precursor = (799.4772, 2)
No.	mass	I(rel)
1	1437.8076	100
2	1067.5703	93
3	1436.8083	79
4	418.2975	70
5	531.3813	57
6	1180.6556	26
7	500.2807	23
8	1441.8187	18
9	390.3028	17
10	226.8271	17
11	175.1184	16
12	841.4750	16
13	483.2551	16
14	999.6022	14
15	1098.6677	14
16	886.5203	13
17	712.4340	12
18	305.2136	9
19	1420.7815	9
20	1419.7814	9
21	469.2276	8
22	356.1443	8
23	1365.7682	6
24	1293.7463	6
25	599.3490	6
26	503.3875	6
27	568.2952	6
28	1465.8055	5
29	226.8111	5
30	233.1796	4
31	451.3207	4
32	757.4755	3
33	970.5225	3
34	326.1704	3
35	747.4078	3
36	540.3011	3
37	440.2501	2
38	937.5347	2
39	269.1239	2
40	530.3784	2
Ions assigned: 175.1184: y(1) +R, 500.2807: y(4) +PVQ[Deamidated], 599.3490: y(5) +V, 712.4340: y(6) +L, 841.4750: y(7) +E, 970.5225: y(8) +E, 1067.5703: y(9) +P, 1180.6556: y(10) +I, 418.2975: b(1) +[TMTpro]-L, 531.3813: b(2) +I, 757.4755: b(4) +PE, 886.5203: b(5) +E, 999.6022: b(6) +L, 1098.6677: b(7) +V, 483.2551: y(4)-NH3, 390.3028: a(1), 503.3875: a(2), 326.1704: internal-PVQ[Deamidated], 356.1443: internal-PEE, 469.2276: internal-IPEE, 568.2952: internal-PEELV, 305.2136: cleaved tag
Sequence: [TMTpro]-LIPEELVPVQ[Deamidated]R (95%)
Modified residues: a TMTpro tag on the N-terminus and deamidation on Q10; Chemical formula: C67[13C]7H125N15[15N]2O21; Matched intensity: 61%; Bond coverage: 8 of 10; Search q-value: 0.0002; Measured neutral mass: 1596.940 Da

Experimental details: Enzyme used for proteolysis: trypsin. The peptides were measured on Orbitrap Fusion Lumos.